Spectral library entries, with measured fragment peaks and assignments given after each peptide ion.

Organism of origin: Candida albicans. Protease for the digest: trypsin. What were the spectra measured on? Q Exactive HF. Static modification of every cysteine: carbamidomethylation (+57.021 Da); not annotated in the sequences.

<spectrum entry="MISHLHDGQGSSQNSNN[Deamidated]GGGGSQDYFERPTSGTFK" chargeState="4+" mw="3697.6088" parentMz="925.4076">
<mz>120.081 129.102 147.113 174.160 202.082 216.098 217.137 245.132 294.181 447.246 510.239 538.751 573.260 573.761 582.269 582.302 607.771 608.272 616.778 625.283 625.784 628.887 634.297 650.869 666.832 675.813 680.807 689.812 719.365 732.835 737.382 737.828 746.832 767.841 768.666 781.345 781.844 790.349 811.355 830.852 832.388 834.393 838.364 838.866 847.369 847.869 860.399 864.876 888.913 889.414 891.417 893.483 896.376 904.880 908.388 908.642 910.396 912.150 912.396 912.646 914.657 916.405 916.648 916.899 917.149 917.412 920.901 921.154 921.404 921.653 933.896 937.424 945.933 972.926 980.445 994.442 994.941 1003.446 1019.474 1039.775 1051.959 1060.467 1076.493 1095.474 1103.983 1143.980 1145.508 1146.503 1147.157 1151.997 1152.493 1152.858 1161.006 1169.594 1232.549 1250.560 1256.766 1260.043 1332.666 1378.615</mz>
<rel_int>5 7 6 5 5 6 33 7 8 6 12 11 8 10 14 13 6 6 12 6 11 47 11 9 22 6 14 22 13 5 9 9 34 5 5 10 11 30 7 6 7 19 12 17 19 31 12 7 13 15 5 6 9 10 5 5 7 8 13 14 13 6 11 33 44 46 10 48 80 77 5 5 100 5 8 7 11 69 23 5 15 39 8 11 34 6 6 14 8 6 23 10 38 7 6 7 8 5 11 9</rel_int>
<annotation>"Imm-F" "y(1)-H2O+" "y(1)+" "" "int. NS" "int. SQ" "a(2)+" "b(2)+" "y(2)+" "y(8)++" "b(9)++" "b(10)++" "b(11)-H2O++" "b(11)-H2O++ isotope" "b(11)++" "b(5)+" "" "" "b(12)-H2O++" "" "b(12)++" "" "" "" "y(11)++" "" "b(13)-H2O++" "b(13)++" "b(6)+" "" "y(7)+" "b(14)-H2O++" "b(14)++" "" "" "b(15)-H2O++" "b(15)-H2O++ isotope" "b(15)++" "" "" "" "b(7)+" "b(16)-H2O++" "b(16)-H2O++ isotope" "b(16)++" "b(16)++ isotope" "y(15)++" "" "y(16)++" "y(16)++ isotope" "b(8)+" "y(8)+" "b(17)-NH3++" "b(17)++" "" "" "" "" "" "" "" "" "" "" "" "" "parent-H2O++++" "parent-NH3++++" "parent-NH3++++ isotope" "parent-NH3++++ 2nd isotope" "" "y(18)-NH3++" "y(18)++" "" "" "y(19)-H2O++" "y(19)-NH3++" "y(19)++" "b(9)+" "y(30)+++" "y(20)-NH3++" "y(20)++" "b(10)+" "y(21)-NH3++" "y(21)++" "" "b(11)-H2O+" "b(11)-NH3+" "" "y(22)-H2O++" "y(22)-NH3++" "" "y(22)++" "y(10)+" "b(12)-H2O+" "b(12)+" "" "y(24)-NH3++" "y(11)+" "b(13)+"</annotation>
</spectrum>
Estimated confidence: high

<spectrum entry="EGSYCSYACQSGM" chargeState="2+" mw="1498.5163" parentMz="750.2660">
<mz>129.102 133.032 133.043 136.076 145.061 147.113 150.058 159.076 161.074 171.149 174.160 178.064 181.061 187.071 198.087 207.080 216.098 223.107 232.075 238.082 242.186 255.108 256.092 272.070 274.103 289.096 290.113 294.111 311.135 324.101 358.117 360.134 373.151 376.128 391.160 393.122 401.146 404.159 409.171 411.132 416.123 419.155 422.169 429.153 433.150 436.182 437.166 447.165 459.668 482.169 488.176 499.196 551.191 557.199 564.189 565.174 569.200 575.208 579.187 582.200 597.196 642.200 644.661 648.207 653.234 665.598 666.220 669.985 674.349 675.661 681.856 693.341 694.022 696.359 697.262 700.345 700.854 702.031 705.360 709.865 714.352 715.373 725.712 731.363 732.879 741.389 812.275 829.279 847.290 857.287 882.311 890.333 900.317 918.329 935.349 1000.983 1001.489 1037.005 1060.349 1078.364</mz>
<rel_int>100 10 19 37 5 8 61 12 11 4 95 10 5 5 11 46 9 7 11 6 8 5 12 4 10 39 7 25 5 4 7 11 6 16 20 10 5 24 8 10 8 17 18 4 4 9 7 10 9 9 10 4 5 5 11 7 5 6 17 23 7 4 4 5 11 4 11 4 5 5 4 5 4 6 6 6 8 6 5 14 4 7 9 13 4 7 5 12 10 4 5 4 16 15 4 7 9 7 4 5</rel_int>
<annotation>"" "" "Imm-C(cam)" "Imm-Y" "" "" "y(1)+" "a(2)+" "" "" "" "" "" "b(2)+" "" "y(2)+" "" "" "" "" "" "" "b(3)-H2O+" "" "b(3)+" "" "" "y(3)+" "" "" "int. CQS-H2O" "int. ACQ" "" "int. CQS" "" "int. SYC-H2O" "" "y(4)-H2O+" "a(4)+" "int. SYC" "" "b(4)-H2O+" "y(4)+" "" "int. CQSG" "" "b(4)+" "int. ACQS" "" "int. CSYA" "" "" "" "" "y(5)-H2O+" "y(5)-NH3+" "a(5)+" "" "b(5)-H2O+" "y(5)+" "b(5)+" "" "" "" "y(6)+" "" "b(6)-H2O+" "" "" "" "" "" "" "" "" "" "" "" "" "" "" "" "" "" "" "" "" "b(7)-H2O+" "b(7)+" "" "" "a(8)+" "b(8)-H2O+" "b(8)+" "" "" "" "" "b(9)-H2O+" "b(9)+"</annotation>
</spectrum>
Estimated confidence: high

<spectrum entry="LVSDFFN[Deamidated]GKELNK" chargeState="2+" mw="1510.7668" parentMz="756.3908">
<mz>120.081 129.102 130.065 130.086 136.076 147.113 156.149 159.092 169.134 171.113 174.160 175.119 185.165 187.144 197.128 200.139 203.066 213.160 226.118 228.134 235.108 242.186 256.178 261.156 263.102 267.149 272.171 297.192 300.192 302.135 325.187 327.215 350.134 361.219 374.240 396.261 397.208 415.217 424.254 449.203 463.217 473.218 475.751 490.261 497.202 503.282 534.292 537.268 543.276 549.285 562.286 564.279 574.262 592.275 606.798 610.283 626.387 631.377 640.298 641.311 649.372 650.314 660.330 661.809 667.342 676.365 685.353 688.399 691.345 698.376 699.846 706.890 711.332 721.881 724.348 747.884 748.389 785.413 786.397 803.423 810.920 811.425 824.381 900.513 926.390 950.492 1001.563 1088.593 1097.561 1109.488 1138.535 1153.514 1187.660 1212.589 1251.620 1269.602 1281.603 1299.618 1315.716 1365.664</mz>
<rel_int>10 66 2 2 3 8 10 3 3 2 69 2 38 2 3 2 2 18 13 2 2 4 3 6 2 2 3 2 3 3 16 3 9 2 5 3 2 7 7 2 4 2 2 2 3 3 4 2 3 7 3 2 3 6 4 10 4 2 4 3 3 24 3 2 8 3 100 17 3 3 7 19 2 3 2 2 3 3 3 32 3 4 2 23 2 24 8 29 10 4 2 2 16 8 2 2 4 30 9 2</rel_int>
<annotation>"Imm-F" "y(1)-H2O+" "" "y(1)-NH3+" "" "y(1)+" "" "" "" "" "" "" "a(2)+" "" "" "" "" "b(2)+" "" "" "" "" "" "y(2)+" "" "" "" "" "b(3)+" "int. VSD" "" "" "int. SDF" "" "y(3)+" "" "b(4)-H2O+" "b(4)+" "" "int. VSDF" "" "" "y(8)++" "" "int. SDFF" "y(4)+" "a(5)+" "" "" "y(9)++" "b(5)+" "" "" "" "y(10)++" "" "" "y(5)+" "" "y(11)-H2O++" "" "y(11)++" "" "" "" "" "" "y(6)+" "b(6)-H2O+" "" "y(12)++" "" "" "" "" "" "" "y(7)-H2O+" "y(7)-NH3+" "y(7)+" "" "" "b(7)+" "" "" "y(8)+" "" "" "y(9)+" "" "b(10)+" "" "" "y(10)+" "b(11)+" "" "y(11)-H2O+" "y(11)+" "" "b(12)+"</annotation>
</spectrum>
Estimated confidence: high

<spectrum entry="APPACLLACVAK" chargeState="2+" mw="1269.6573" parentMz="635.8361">
<mz>120.081 126.055 129.102 130.086 133.043 136.075 141.102 147.112 169.097 174.160 177.102 195.112 200.139 202.082 205.097 217.081 218.149 243.108 266.149 272.171 288.082 309.191 317.218 329.127 331.143 337.186 345.158 351.202 361.244 387.205 396.707 420.226 426.179 442.211 458.241 469.222 477.248 497.217 539.263 548.285 551.790 554.813 555.204 555.293 559.819 582.308 600.316 610.299 626.331 652.348 661.368 664.295 673.363 687.345 695.352 723.384 774.452 777.381 786.361 788.373 792.407 794.420 800.429 852.470 857.437 883.413 885.430 892.401 913.474 934.482 945.480 949.427 954.447 956.464 957.553 963.495 981.511 982.483 1005.519 1011.566 1016.512 1053.520 1064.454 1102.572</mz>
<rel_int>6 1 8 2 2 1 44 6 30 5 9 2 2 2 1 1 6 2 7 5 2 2 2 5 1 4 1 1 1 1 1 1 1 5 1 1 7 2 1 11 20 1 2 4 1 1 82 3 5 2 9 4 5 2 1 5 8 2 4 1 1 4 2 1 1 3 4 1 1 16 1 2 1 3 1 1 2 2 12 1 1 3 6 100</rel_int>
<annotation>"" "" "y(1)-H2O+" "y(1)-NH3+" "Imm-C(cam)" "" "a(2)+" "y(1)+" "b(2)+" "" "" "int. PP" "y(2)-H2O+" "" "" "" "y(2)+" "" "b(3)+" "" "" "a(4)+" "y(3)+" "int. PAC" "int. ACV" "b(4)+" "int. ACL" "" "" "int. CLL" "" "" "int. PPAC" "int. PACL" "int. ACLL" "a(5)+" "y(4)+" "b(5)+" "int. PPACL" "y(5)+" "y(10)++" "" "" "int. PACLL" "" "a(6)+" "y(11)++" "b(6)+" "int. PACLLA" "int. PPACLL" "y(6)+" "" "" "" "" "b(7)+" "y(7)+" "" "" "" "" "b(8)+" "" "" "" "" "" "" "" "y(8)+" "" "" "b(9)+" "" "" "" "" "" "y(9)+" "" "" "b(10)+" "" "y(10)+"</annotation>
</spectrum>
Estimated confidence: high

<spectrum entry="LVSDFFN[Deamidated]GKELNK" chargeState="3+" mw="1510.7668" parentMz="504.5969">
<mz>120.081 129.102 130.086 136.075 141.102 143.118 147.113 149.023 157.134 159.091 166.086 167.055 170.117 171.149 173.128 174.160 175.090 175.119 183.149 185.164 187.143 199.180 200.128 201.123 203.066 203.085 210.025 211.144 213.159 214.143 215.139 229.118 229.154 235.107 242.149 243.133 249.159 261.155 263.138 267.148 320.159 334.248 339.203 350.134 357.249 358.212 359.027 359.184 374.237 377.194 387.180 391.740 394.238 395.205 405.189 405.213 414.271 418.994 422.187 423.199 425.178 429.088 429.757 432.202 432.920 433.184 450.180 450.212 450.262 450.294 451.195 460.286 464.274 465.275 466.744 470.301 475.751 486.351 487.256 487.327 487.363 488.312 549.285 565.511 572.339 601.478 641.313 650.313 685.353 688.399 702.394 756.390 775.457 782.472 803.423 839.440 950.489 1178.264 1189.223 1322.641</mz>
<rel_int>68 88 11 24 8 7 19 7 13 6 7 6 8 10 8 53 9 12 12 73 5 10 5 12 7 16 7 7 19 8 13 6 35 7 6 5 6 8 76 6 6 19 8 16 5 10 19 23 6 31 25 34 7 8 52 7 6 59 6 31 17 6 21 16 10 8 9 14 8 8 100 11 11 16 6 8 11 13 6 13 9 21 16 5 12 5 6 27 14 12 9 8 9 6 46 13 25 8 6 7</rel_int>
<annotation>"Imm-F" "y(1)-H2O+" "y(1)-NH3+" "" "" "" "y(1)+" "" "" "" "" "" "" "" "" "" "" "" "" "a(2)+" "" "" "" "" "" "" "" "" "b(2)+" "" "" "" "" "" "" "" "" "y(2)+" "" "" "" "" "" "int. SDF" "" "" "" "" "y(3)+" "" "" "" "" "" "" "" "" "" "" "" "" "" "" "" "" "" "" "" "" "" "" "" "" "" "y(8)-H2O++" "" "y(8)++" "" "" "" "" "" "y(9)++" "" "" "" "y(11)-H2O++" "y(11)++" "" "y(6)+" "" "parent++" "" "" "y(7)+" "" "y(8)+" "" "" ""</annotation>
</spectrum>
Estimated confidence: high